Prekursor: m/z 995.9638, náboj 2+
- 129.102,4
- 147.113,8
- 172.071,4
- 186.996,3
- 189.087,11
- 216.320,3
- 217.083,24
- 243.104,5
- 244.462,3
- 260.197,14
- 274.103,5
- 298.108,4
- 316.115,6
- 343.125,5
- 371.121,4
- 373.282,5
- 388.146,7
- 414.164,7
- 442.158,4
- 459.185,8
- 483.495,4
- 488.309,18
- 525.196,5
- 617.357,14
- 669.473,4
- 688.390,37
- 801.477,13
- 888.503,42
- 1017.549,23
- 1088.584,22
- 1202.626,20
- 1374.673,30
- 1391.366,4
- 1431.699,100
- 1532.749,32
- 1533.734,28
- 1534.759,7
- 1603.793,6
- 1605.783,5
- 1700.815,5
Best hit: SEGNATGGDNAESLAEDLLK (secure, 99%)
PTMs: none; Intensity explained: 84%; Protein: Lysine-specific demethylase 6A isoform X1 (LOC113496932, A0A7E5VV36); Residues: 483-502; Neutral mass: 1989.913 Da; Order not fixed by the main ion series: S1-E2, G8-D9
Ions assigned: 129.102 = y1-H2O, 147.113 = y1, 172.071 = int(GN), 189.087 = a2, 217.083 = b2, 260.197 = y2, 274.103 = b3, 316.115 = int(AED), 371.121 = b4-NH3, 373.282 = y3, 388.146 = b4, 442.158 = b5-NH3, 459.185 = b5, 488.309 = y4, 617.357 = y5, 688.390 = y6, 801.477 = y7, 888.503 = y8, 1017.549 = y9, 1088.584 = y10, 1202.626 = y11, 1374.673 = y13, 1431.699 = y14, 1532.749 = y15, 1603.793 = y16, 1700.815 = y17-NH3

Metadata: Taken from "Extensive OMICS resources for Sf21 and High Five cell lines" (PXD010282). Organisms in this study: Spodoptera frugiperda and Trichoplusia ni. Experimental condition: strain: High Five; material: cells; extract: tryptic peptides, high pH reversed-phase prefractionated; method: MaxQuant Andromeda peak list, HCD FTMS. Protein cleavage by trypsin. These are deconvoluted peaks, so an ion of higher charge, the precursor included, can appear at its 1+ m/z.